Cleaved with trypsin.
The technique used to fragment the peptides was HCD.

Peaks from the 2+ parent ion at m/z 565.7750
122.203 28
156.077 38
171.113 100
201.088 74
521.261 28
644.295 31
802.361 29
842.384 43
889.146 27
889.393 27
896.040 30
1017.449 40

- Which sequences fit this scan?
  IGASSASNSLSH (confidence 99%)

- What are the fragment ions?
  156.077 -> y1, 171.113 -> b2, 644.295 -> y6, 802.361 -> y8, 889.393 -> y9, 1017.449 -> y11

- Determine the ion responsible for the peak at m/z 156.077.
  You are looking at y1 at m/z 156.077, which corresponds to the last residue (H), charge 1+.

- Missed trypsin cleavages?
  Count: 0.

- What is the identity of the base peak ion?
  m/z 171.113 is identified as b2, representing the first 2 residues (IG), charge 1+.

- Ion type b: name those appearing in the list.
  b2.